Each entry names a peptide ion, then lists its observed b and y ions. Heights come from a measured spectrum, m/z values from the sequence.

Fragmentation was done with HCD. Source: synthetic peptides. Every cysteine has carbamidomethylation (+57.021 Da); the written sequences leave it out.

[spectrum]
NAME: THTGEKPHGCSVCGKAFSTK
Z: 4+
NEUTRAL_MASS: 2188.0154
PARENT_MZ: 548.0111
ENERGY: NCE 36
(147.11 m/z, 230) y_1
(239.11 m/z, 999) b_2
(248.16 m/z, 80) y_2
(335.19 m/z, 100) y_3
(340.16 m/z, 80) b_3
(449.73 m/z, 120) y_8 2+
(482.26 m/z, 90) y_4
(526.23 m/z, 30) b_5
(546.25 m/z, 30) b_15 3+
(553.30 m/z, 210) y_5
(596.76 m/z, 40) b_11 2+
(598.29 m/z, 40) y_16 3+
(617.29 m/z, 100) y_17 3+
(650.98 m/z, 100) y_18 3+
(651.30 m/z, 300) y_12 2+
(654.32 m/z, 40) b_6
(681.39 m/z, 40) y_6
(719.83 m/z, 100) y_13 2+
(738.41 m/z, 170) y_7
(754.82 m/z, 40) b_14 2+
(768.36 m/z, 150) y_14 2+
(832.41 m/z, 60) y_15 2+
(898.45 m/z, 230) y_8
(1084.55 m/z, 50) y_10
(1244.58 m/z, 30) y_11
(1301.60 m/z, 40) y_12

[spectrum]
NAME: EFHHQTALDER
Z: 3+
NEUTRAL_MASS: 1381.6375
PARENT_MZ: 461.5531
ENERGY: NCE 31
(175.12 m/z, 170) y_1
(266.64 m/z, 20) y_4 2+
(304.16 m/z, 999) y_2
(340.15 m/z, 30) b_5 2+
(390.67 m/z, 30) b_6 2+
(414.18 m/z, 60) b_3
(419.19 m/z, 330) y_3
(426.19 m/z, 20) b_7 2+
(485.24 m/z, 70) y_8 2+
(532.27 m/z, 340) y_4
(551.24 m/z, 40) b_4
(553.77 m/z, 60) y_9 2+
(603.31 m/z, 270) y_5
(679.29 m/z, 20) b_5
(704.36 m/z, 130) y_6
(832.42 m/z, 50) y_7
(851.38 m/z, 10) b_7
(969.47 m/z, 30) y_8

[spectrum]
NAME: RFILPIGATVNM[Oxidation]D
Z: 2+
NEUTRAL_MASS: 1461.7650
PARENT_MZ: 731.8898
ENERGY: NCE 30
(281.08 m/z, 529) y_2
(304.18 m/z, 30) b_2
(395.12 m/z, 709) y_3
(399.26 m/z, 50) b_7 2+
(417.26 m/z, 190) b_3
(434.77 m/z, 60) b_8 2+
(485.30 m/z, 90) b_9 2+
(494.19 m/z, 80) y_4
(530.34 m/z, 999) b_4
(595.24 m/z, 110) y_5
(627.40 m/z, 40) b_5
(665.37 m/z, 190) b_12 2+
(723.30 m/z, 50) y_7
(740.48 m/z, 420) b_6
(797.50 m/z, 180) b_7
(836.38 m/z, 20) y_8
(868.54 m/z, 450) b_8
(933.43 m/z, 260) y_9
(969.59 m/z, 360) b_9
(1046.52 m/z, 40) y_10
(1068.66 m/z, 589) b_10
(1182.70 m/z, 290) b_11

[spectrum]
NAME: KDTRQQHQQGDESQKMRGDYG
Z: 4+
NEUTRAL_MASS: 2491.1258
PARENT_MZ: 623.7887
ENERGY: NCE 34
(239.10 m/z, 307) y_2
(244.13 m/z, 230) b_2
(413.70 m/z, 230) y_7 2+
(441.54 m/z, 154) b_11 3+
(447.73 m/z, 538) b_7 2+
(484.56 m/z, 154) b_12 3+
(511.76 m/z, 384) b_8 2+
(513.57 m/z, 154) b_13 3+
(521.24 m/z, 461) y_9 2+
(567.25 m/z, 230) y_5
(575.79 m/z, 230) b_9 2+
(579.25 m/z, 154) y_15 3+
(585.76 m/z, 615) y_10 2+
(604.30 m/z, 154) b_10 2+
(661.81 m/z, 999) b_11 2+
(671.79 m/z, 230) y_12 2+
(698.29 m/z, 845) y_6
(726.33 m/z, 615) b_12 2+
(735.82 m/z, 230) y_13 2+
(750.34 m/z, 615) y_19 3+
(752.02 m/z, 461) b_19 3+
(757.40 m/z, 154) b_6
(769.85 m/z, 384) b_13 2+
(788.68 m/z, 615) y_20 3+
(799.85 m/z, 154) y_14 2+
(806.37 m/z, 154) b_20 3+
(826.39 m/z, 615) y_7
(833.88 m/z, 307) b_14 2+
(868.38 m/z, 77) y_15 2+
(894.45 m/z, 77) b_7
(954.45 m/z, 77) y_8

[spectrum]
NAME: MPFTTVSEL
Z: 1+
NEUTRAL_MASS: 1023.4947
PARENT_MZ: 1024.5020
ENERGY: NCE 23
(229.10 m/z, 20) b_2
(348.18 m/z, 40) y_3
(376.17 m/z, 80) b_3
(477.22 m/z, 230) b_4
(548.29 m/z, 30) y_5
(578.26 m/z, 340) b_5
(649.34 m/z, 310) y_6
(677.33 m/z, 999) b_6
(764.36 m/z, 370) b_7
(796.41 m/z, 50) y_7
(893.41 m/z, 689) b_8

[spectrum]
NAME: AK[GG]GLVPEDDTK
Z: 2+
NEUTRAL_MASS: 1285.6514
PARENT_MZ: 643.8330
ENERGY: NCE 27
(147.11 m/z, 20) y_1
(248.16 m/z, 90) y_2
(314.18 m/z, 190) b_2
(363.19 m/z, 30) y_3
(371.20 m/z, 40) b_3
(478.21 m/z, 40) y_4
(484.29 m/z, 100) b_4
(583.36 m/z, 400) b_5
(607.26 m/z, 20) y_5
(608.31 m/z, 120) y_10 2+
(704.31 m/z, 999) y_6
(803.38 m/z, 230) y_7
(916.46 m/z, 80) y_8
(973.48 m/z, 779) y_9
(1039.51 m/z, 30) b_9
(1140.55 m/z, 20) b_10